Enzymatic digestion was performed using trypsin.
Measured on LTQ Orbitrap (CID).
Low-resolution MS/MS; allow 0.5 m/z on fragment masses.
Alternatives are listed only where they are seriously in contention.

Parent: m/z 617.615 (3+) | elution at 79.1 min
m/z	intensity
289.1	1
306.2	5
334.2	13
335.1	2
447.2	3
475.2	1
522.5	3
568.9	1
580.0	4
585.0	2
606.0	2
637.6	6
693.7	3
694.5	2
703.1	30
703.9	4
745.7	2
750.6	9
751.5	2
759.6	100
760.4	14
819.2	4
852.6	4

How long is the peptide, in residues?
Residue count: 15.

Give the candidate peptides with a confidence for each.
FWLMDDSSHTGVHYR [high, 99%]

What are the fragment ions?
475.2 (y3) | 522.5 (y9++) | 580.0 (y10++) | 637.6 (y11++) | 703.1 (y12++) | 759.6 (y13++) | 852.6 (y14++) | 334.2 (b2) | 447.2 (b3) | 693.7 (y12-H2O++) | 750.6 (y13-H2O++) | 306.2 (a2)

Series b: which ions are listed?
b2 and b3.

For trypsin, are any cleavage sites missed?
No.

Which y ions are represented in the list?
y3, y9, y10, y11, y12, y13 and y14.

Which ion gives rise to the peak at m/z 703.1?
It is y12++ at m/z 703.1: the last 12 residues (MDDSSHTGVHYR), charge 2+.